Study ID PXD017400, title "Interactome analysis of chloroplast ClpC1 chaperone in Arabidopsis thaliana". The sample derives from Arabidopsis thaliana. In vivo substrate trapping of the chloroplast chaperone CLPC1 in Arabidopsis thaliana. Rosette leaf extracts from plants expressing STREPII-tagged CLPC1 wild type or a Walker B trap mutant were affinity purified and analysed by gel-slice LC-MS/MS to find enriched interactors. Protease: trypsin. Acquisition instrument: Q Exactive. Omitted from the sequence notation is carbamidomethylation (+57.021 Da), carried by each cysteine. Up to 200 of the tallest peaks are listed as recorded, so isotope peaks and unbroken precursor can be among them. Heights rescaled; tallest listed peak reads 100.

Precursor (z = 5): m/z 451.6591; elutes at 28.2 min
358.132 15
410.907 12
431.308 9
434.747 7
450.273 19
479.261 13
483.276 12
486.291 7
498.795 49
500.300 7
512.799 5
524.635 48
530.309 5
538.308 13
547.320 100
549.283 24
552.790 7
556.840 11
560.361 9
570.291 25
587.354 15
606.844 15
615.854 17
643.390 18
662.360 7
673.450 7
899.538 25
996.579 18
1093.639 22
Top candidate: VLQNDIDLLHPPPELEKRK
Estimated probability: 0.99
PTMs: none | Monoisotopic mass: 2253.2481 Da | Cleavages seen: 9 of 18 | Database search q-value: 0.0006 | Source protein: Small ribosomal subunit protein eS27w (RPS27D, Q8L953) | Species: Arabidopsis thaliana | Observed mass: 2253.259 Da | Residues whose order the peaks leave open: V1-D5, P13-L15, K17-K19
Annotation: 431.308 -> y3, 560.361 -> y4, 899.538 -> y7, 996.579 -> y8, 498.795 -> y8²⁺, 1093.639 -> y9, 547.320 -> y9²⁺, 615.854 -> y10²⁺, 410.907 -> y10³⁺, 486.291 -> y12³⁺, 524.635 -> y13³⁺, 570.291 -> b5, 538.308 -> y9-H2O²⁺, 606.844 -> y10-H2O²⁺, 479.261 -> internal DLLH